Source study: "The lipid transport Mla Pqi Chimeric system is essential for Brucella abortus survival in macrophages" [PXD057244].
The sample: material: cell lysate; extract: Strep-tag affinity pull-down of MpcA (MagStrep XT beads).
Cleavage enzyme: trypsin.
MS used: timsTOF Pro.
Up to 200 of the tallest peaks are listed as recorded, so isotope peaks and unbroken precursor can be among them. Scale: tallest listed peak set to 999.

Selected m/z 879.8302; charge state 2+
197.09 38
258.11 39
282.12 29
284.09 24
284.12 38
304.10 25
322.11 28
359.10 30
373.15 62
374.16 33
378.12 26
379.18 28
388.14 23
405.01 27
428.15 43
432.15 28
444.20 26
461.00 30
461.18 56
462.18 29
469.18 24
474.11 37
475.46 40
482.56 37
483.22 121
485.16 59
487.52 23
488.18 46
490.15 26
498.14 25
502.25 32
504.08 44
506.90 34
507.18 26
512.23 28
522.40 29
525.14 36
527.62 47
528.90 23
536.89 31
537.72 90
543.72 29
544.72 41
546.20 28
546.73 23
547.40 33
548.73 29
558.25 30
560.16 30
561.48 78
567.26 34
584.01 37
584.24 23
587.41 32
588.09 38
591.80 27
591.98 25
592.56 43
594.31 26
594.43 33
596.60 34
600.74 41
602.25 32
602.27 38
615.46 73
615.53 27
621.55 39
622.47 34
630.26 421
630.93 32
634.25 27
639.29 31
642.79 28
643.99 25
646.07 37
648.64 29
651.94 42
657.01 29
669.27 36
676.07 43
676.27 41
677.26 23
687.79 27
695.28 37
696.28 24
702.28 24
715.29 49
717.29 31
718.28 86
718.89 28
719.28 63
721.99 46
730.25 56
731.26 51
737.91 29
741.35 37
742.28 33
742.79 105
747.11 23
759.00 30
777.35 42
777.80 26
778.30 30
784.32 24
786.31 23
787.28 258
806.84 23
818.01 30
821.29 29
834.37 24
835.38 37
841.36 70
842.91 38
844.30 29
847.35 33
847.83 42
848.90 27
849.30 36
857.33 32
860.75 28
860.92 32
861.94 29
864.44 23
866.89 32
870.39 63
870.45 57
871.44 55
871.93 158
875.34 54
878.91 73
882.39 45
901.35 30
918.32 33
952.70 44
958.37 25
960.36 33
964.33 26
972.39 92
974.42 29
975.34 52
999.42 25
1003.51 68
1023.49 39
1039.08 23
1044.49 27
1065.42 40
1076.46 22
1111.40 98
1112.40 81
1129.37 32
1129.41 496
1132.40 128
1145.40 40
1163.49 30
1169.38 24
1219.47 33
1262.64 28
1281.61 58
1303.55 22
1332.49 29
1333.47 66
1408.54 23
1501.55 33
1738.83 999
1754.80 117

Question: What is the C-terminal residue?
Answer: Phenylalanine, F.

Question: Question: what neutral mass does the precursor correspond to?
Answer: Evaluating 2 × (m/z − 1.00728) gives 1757.646 Da.

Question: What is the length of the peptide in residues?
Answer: 19 amino acid residues.

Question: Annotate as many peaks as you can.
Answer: 1129.41 = y12+, 630.26 = b7+, 787.28 = y8+, 483.22 = b6+, 1111.40 = y12-H2O+, 972.39 = b11+, 1112.40 = y12-H2O+ isotope, 841.36 = b10+, 1333.47 = y14+, 373.15 = internal-PAGM[Oxidation], 485.16 = y4+, 730.25 = y7+, 975.34 = y10+, 731.26 = y7+ isotope, 428.15 = y3+, 847.83 = p-CH4SO++, 777.35 = b10-CH4SO+, 1065.42 = y12-CH4SO+, 258.11 = b3+, 374.16 = internal-PAGM[Oxidation] isotope, 918.32 = y9+, 1501.55 = y16+, 784.32 = b9+

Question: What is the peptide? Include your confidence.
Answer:
1) DAAPAGM[Oxidation]PGGMGGMGGM[Oxidation]DF [fairly confident]

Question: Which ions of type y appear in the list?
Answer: y3, y4, y7, y8, y9, y10, y12, y14 and y16.